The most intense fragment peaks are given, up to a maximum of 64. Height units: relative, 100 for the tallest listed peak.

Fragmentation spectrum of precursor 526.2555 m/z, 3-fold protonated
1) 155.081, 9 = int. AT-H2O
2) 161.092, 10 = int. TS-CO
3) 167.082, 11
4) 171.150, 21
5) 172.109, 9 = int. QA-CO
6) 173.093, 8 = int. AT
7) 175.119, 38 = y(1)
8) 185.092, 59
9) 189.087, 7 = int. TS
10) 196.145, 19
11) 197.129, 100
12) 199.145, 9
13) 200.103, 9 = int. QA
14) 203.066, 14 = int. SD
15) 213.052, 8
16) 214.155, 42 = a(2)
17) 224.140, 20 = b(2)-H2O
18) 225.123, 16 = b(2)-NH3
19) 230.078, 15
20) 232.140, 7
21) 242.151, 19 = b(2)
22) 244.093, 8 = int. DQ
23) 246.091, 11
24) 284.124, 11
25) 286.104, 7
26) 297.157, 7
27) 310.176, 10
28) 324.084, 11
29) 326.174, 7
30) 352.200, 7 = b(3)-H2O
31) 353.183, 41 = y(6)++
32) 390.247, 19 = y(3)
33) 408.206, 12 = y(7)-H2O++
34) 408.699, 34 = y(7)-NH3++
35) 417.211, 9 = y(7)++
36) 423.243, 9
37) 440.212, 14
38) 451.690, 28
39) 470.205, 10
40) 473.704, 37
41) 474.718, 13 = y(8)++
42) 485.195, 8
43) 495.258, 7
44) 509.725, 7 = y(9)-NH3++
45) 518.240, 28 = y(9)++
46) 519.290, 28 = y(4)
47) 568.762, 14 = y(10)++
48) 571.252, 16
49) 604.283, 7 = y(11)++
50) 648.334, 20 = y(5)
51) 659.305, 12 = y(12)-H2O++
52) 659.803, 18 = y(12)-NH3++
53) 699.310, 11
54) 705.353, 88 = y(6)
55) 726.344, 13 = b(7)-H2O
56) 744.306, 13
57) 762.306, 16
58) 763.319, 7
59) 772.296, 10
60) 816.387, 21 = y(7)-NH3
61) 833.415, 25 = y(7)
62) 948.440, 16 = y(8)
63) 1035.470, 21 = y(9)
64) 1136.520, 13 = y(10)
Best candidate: QLQATSDQGEESKR
ID confidence: 0.99
Modified residues: none | Elemental formula: C62H105N21O27 | Calculated mass: 1575.7489 Da | Error: -2.7 ppm | Matched intensity: 58% | Bonds covered: 11 of 13 | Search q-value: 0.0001 | Source protein: RNA helicase (A0A8R2ALD0) | Location: 40-53 | Measured neutral mass: 1575.745 Da | Order taken from the database: Q1-L2, S12-K13

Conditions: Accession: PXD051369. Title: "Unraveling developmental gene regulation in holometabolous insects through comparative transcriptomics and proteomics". Material from Bombyx mori was analysed. Conditions of this sample: material: whole animal; time: egg, freshly laid (white); stage: egg. Proteolytic enzyme: trypsin. MS instrument: Orbitrap Exploris 480 | fragmentation: HCD.